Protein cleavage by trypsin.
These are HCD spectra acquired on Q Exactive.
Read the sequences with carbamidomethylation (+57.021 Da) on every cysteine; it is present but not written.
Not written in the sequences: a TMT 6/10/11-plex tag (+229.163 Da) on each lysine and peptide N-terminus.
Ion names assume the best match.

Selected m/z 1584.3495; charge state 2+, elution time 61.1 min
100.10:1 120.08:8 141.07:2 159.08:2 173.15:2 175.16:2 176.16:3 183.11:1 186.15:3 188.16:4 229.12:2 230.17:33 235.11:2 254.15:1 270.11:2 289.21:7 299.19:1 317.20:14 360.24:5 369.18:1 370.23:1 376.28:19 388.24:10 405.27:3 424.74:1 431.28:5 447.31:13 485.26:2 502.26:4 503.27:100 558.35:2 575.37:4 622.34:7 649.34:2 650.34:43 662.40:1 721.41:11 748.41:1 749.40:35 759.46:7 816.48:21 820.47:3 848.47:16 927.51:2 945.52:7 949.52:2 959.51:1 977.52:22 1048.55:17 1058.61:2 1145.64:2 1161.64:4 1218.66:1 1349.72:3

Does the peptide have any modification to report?
No modifications to list.

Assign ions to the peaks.
b3 (503.27) | b4 (650.34) | b5 (749.40) | tag ion (230.17) | b7 (977.52) | y6 (816.48) | y1 (376.28) | b8 (1048.55) | b6 (848.47) | b1 (317.20) | y2 (447.31) | a5 (721.41) | b2 (388.24) | imm(F) (120.08) | y5 (759.46) | a4 (622.34) | a1 (289.21) | y7 (945.52) | a2 (360.24) | y3 (575.37) | b9 (1161.64) | y11 (1349.72) | a6 (820.47) | y7-H2O (927.51) | y3-NH3 (558.35) | y9 (1145.64) | a7 (949.52) | b3-H2O (485.26) | y8 (1058.61) | internal GT-H2O (141.07) | internal FS (235.11) | internal VE (229.12) | internal GT (159.08) | y4 (662.40) | b2-H2O (370.23) | b10 (1218.66) | b7-H2O (959.51)

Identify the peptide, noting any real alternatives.
  SADFVVEAIGTEVGTLGFSIEGPSQAK (confidence 0.99)